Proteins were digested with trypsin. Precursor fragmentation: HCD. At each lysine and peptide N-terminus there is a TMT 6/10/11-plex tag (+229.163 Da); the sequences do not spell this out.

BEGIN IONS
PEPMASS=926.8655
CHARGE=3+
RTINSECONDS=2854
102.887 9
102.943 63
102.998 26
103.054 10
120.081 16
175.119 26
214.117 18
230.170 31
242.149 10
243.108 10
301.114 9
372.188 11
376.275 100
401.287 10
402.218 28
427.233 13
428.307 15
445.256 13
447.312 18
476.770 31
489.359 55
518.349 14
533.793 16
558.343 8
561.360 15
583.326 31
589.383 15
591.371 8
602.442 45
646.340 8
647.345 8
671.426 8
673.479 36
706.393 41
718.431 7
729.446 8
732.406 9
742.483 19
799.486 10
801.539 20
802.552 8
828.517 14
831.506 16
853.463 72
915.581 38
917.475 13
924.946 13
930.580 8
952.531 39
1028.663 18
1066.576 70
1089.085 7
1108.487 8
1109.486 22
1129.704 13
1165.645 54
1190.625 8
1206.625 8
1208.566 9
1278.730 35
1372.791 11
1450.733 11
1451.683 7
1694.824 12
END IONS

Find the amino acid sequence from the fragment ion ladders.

Precursor m/z 926.8655, charge 3+, neutral mass 2777.575 Da.

y ions: C-terminus first, starting mass water plus a proton (19.018):
y1 376.275: +357.257 = K(+229.16)
y2 489.359: +113.084 = L/I
y3 602.442: +113.083 = L/I
y4 673.479: +71.037 = A
y5 801.539: +128.060 = Q
y6 915.581: +114.042 = N
y7 1028.663: +113.082 = L/I
y8 1129.704: +101.041 = T
y ion 1372.791: +243.087 = possibly D + Q, or E + N, or G + W
Final y -> MH+: 1405.79 = a gap (residues unknown)

b ladder from the N-terminus, baseline proton = 1.007:
b2 428.307: +427.300 = a gap consistent with V + V, after taking off the terminal +229.16
b3 591.371: +163.064 = Y
b4 706.393: +115.022 = D
b5 853.463: +147.070 = F
b6 952.531: +99.068 = V
b7 1066.576: +114.045 = N
b8 1165.645: +99.069 = V
b9 1278.730: +113.085 = L/I

Joining the ladders at b 1278.730 and y 1372.791: 128.07 = Q

These steps get as far as [427.300]YDFVNVLQ[243.087]TLNQALLK, leaving the gaps open. L is written for L/I.

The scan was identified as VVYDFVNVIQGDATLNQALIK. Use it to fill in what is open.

427.300: (+229.16)-VV, 427.300 by calculation
243.087: GDA, 243.086 by calculation
Calculated mass 2777.573 Da; observed 2777.575 Da.

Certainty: 90%
Interpreted peaks: 376.275: y1, 489.359: y2, 602.442: y3, 673.479: y4, 801.539: y5, 915.581: y6, 1028.663: y7, 1129.704: y8, 1372.791: y11, 428.307: b2, 591.371: b3, 706.393: b4, 853.463: b5, 952.531: b6, 1066.576: b7, 1165.645: b8, 1278.730: b9, 214.117: int. VN, 242.149: int. IQ, 243.108: int. NQ, 301.114: int. QGD, 120.081: imm(F), 230.170: tag ion
Apparently also in the isolation window: GDMLSMEDVLEILR [z=2] - 175.119: y1, 401.287: y3, 402.218: b2, 646.340: b4, 742.483: y6, 1108.487: b8